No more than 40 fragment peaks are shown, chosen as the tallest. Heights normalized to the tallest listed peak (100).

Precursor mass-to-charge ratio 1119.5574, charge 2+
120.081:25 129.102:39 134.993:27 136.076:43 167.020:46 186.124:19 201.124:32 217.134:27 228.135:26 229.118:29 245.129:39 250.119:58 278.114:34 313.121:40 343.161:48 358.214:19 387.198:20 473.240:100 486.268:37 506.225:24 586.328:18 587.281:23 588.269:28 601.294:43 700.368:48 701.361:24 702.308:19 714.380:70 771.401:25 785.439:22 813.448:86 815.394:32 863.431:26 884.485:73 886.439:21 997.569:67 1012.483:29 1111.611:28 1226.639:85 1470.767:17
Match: NSGKVDIVAINDPFIDLNYM
P(correct): 99%
Could also be: n/a
Share of listed intensity explained: 78%
Backbone bonds with an ion: 11 of 19
Protein: Glyceraldehyde-3-phosphate dehydrogenase (GAPDH, P04406)
Location: 24-43
Neutral mass: 2237.100 Da
Labelled peaks:
- imm F, 120.08
- imm Y, 136.08
- GK internal, 186.12
- DI-CO internal, 201.12
- PF-CO internal, 217.13
- IN internal, 228.14
- DI internal, 229.12
- PF internal, 245.13
- NY-CO internal, 250.12
- NY internal, 278.11
- y2, 313.12
- IND internal, 343.16
- PFI internal, 358.21
- b4, 387.20
- DPFI internal, 473.24
- b5, 486.27
- DLNY internal, 506.23
- PFIDL internal, 586.33
- b6, 601.29
- PFIDLN internal, 700.37
- b7, 714.38
- b8, 813.45
- b9, 884.49
- b10, 997.57
- y8, 1012.48
- b11, 1111.61
- b12, 1226.64
- b14, 1470.77

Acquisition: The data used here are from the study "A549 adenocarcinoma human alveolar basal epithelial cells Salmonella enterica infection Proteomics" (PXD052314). The study's record names Escherichia coli and Homo sapiens. A549 cells infected with Salmonella enterica; MAPP proteasome-peptide isolation, proteasome pull-down and whole-cell extract; trypsin digestion for shotgun; label-free LC-MS/MS on Orbitrap Exploris 480. Undigested sample; no protease applied. Mass spectrometer Orbitrap Exploris 480, fragmentation HCD.